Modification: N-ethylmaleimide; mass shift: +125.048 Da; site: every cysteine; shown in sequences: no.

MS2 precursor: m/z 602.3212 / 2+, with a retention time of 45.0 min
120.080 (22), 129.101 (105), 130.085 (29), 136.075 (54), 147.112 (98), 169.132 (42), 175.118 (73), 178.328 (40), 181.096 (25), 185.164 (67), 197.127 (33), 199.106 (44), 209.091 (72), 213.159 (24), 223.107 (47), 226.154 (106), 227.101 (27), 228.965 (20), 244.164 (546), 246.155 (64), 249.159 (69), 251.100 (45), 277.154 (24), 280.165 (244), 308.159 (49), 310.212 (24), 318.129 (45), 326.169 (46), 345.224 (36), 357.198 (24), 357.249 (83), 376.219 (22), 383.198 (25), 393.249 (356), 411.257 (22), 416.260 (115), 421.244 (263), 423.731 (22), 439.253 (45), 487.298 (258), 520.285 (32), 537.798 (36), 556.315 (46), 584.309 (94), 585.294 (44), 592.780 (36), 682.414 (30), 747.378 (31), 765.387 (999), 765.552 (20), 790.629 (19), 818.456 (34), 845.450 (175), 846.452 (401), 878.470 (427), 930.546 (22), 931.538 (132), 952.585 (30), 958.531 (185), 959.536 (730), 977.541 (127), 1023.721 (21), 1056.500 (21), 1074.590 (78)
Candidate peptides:
1. EPVLYN(deam)AAVAR (prob. 95%)
Modifications: deamidation on N6 | Elemental formula: C54H86N14O17 | Theoretical neutral mass: 1202.6295 Da | Precursor mass error: -1.4 ppm | Matched intensity: 46% | Precursor neutral mass: 1202.628 Da | Order not shown by the fragments: Y5-N6
Peak assignments: 175.118 (y1+); 246.155 (y2+); 345.224 (y3+); 416.260 (y4+); 487.298 (y5+); 765.387 (y7+); 383.198 (y7++); 878.470 (y8+); 977.541 (y9+); 1074.590 (y10+); 537.798 (y10++); 227.101 (b2+); 326.169 (b3+); 439.253 (b4+); 585.294 (y6-NH3+); 209.091 (b2-H2O+); 308.159 (b3-H2O+); 421.244 (b4-H2O+); 584.309 (b5-H2O+); 199.106 (a2+); 411.257 (a4+); 169.132 (int PV-CO); 185.164 (int VL-CO); 197.127 (int PV); 213.159 (int VL); 249.159 (int LY-CO); 277.154 (int LY); 310.212 (int PVL); 376.219 (int VLY); 136.075 (immonium Y)

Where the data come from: Species in the dataset: Yarrowia lipolytica and Rhodotorula toruloides. Recorded for this sample: strain: IFO0880; material: cells; method: label-free data-dependent acquisition, Orbitrap Fusion Lumos. Digested with trypsin. MS/MS fragmentation: HCD.